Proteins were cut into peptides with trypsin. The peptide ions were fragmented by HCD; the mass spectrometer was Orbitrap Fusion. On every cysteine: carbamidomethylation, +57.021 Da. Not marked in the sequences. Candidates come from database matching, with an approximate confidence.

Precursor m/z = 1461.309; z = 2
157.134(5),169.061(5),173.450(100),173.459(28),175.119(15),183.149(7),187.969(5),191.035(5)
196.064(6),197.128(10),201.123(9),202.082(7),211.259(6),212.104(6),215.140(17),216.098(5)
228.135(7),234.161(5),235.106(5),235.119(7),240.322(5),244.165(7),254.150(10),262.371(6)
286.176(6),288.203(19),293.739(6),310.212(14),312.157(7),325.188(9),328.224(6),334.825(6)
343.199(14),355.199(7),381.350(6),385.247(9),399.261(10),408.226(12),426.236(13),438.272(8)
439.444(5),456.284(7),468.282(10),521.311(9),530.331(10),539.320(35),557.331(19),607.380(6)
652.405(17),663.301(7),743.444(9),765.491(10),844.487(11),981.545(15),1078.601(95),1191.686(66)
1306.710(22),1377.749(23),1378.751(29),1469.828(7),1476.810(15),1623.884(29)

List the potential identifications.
{"LTIATGILSNSNIFVADLPHTNVLEIR": "almost certain, 98%"}

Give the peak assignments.
1078.601,y9
1191.686,y10
539.320,b6-H2O
1378.751,y12 M+1
1623.884,y14
1377.749,y12
1306.710,y11
557.331,b6
288.203,y2
652.405,b7-H2O
215.140,b2
1476.810,y13
981.545,y8
175.119,y1
310.212,b3-H2O
343.199,internal IATG
844.487,y7
530.331,y4
765.491,b8-H2O
197.128,b2-H2O
399.261,b4
201.123,internal LS
385.247,internal TGIL
743.444,y6
202.082,internal SN
235.119,internal PH
228.135,internal NI
328.224,b3
286.176,internal TIA
216.098,internal TN

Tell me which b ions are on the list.
b2, b3, b4 and b6.

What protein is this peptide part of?
Replicative DNA helicase (dnaB, D5RCV0), residues 274 to 300.

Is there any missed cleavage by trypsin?
None were missed.

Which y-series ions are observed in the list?
y1, y2, y4, y6, y7, y8, y9, y10, y11, y12, y13 and y14.